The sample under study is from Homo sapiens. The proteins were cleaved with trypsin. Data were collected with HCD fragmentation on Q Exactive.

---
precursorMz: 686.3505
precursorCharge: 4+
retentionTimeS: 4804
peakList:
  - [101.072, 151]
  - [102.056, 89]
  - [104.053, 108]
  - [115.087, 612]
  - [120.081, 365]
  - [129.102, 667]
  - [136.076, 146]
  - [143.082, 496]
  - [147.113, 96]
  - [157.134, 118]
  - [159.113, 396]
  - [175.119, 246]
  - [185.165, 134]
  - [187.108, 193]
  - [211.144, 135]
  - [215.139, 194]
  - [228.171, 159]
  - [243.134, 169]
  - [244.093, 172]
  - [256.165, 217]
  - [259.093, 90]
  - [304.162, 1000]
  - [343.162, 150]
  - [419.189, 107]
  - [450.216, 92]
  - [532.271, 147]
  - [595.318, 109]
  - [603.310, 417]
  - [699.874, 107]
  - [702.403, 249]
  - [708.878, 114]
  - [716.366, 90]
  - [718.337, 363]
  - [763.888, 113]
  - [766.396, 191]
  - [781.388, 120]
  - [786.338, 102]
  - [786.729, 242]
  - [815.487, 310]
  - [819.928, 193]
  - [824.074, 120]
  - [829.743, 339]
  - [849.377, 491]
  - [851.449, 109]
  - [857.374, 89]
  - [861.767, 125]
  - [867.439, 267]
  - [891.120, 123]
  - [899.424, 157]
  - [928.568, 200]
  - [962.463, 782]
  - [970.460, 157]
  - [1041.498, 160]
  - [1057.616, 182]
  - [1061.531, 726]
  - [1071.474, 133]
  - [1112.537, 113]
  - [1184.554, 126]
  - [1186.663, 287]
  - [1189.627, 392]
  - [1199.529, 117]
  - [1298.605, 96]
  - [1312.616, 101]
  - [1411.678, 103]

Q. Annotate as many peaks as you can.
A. {"175.119": "y1 +R", "304.162": "y2 +E", "419.189": "y3 +D", "532.271": "y4 +L", "603.310": "y5 +A", "718.337": "y6 +D", "849.377": "y7 +M", "962.463": "y8 +I", "1061.531": "y9 +V", "1189.627": "y10 +K", "595.318": "y10²⁺", "708.878": "y12²⁺ +QV", "766.396": "y13²⁺ +D", "851.449": "y15²⁺ +AV", "786.729": "y20³⁺", "829.743": "y21³⁺ +E", "867.439": "y22³⁺ +L", "891.120": "y23³⁺ +A", "143.082": "b2 +AA", "256.165": "b3 +L", "1041.498": "b9", "1112.537": "b10 +A", "699.874": "y12-H2O²⁺", "781.388": "b7-NH3", "115.087": "a2", "228.171": "a3", "215.139": "int(LE-CO)", "243.134": "int(LE)", "244.093": "int(QD)", "343.162": "int(VDQ)", "101.072": "imm Q", "102.056": "imm E", "104.053": "imm M"}

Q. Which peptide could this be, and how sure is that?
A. AALEQREQDAVDQVKVIMDALDER, 0.99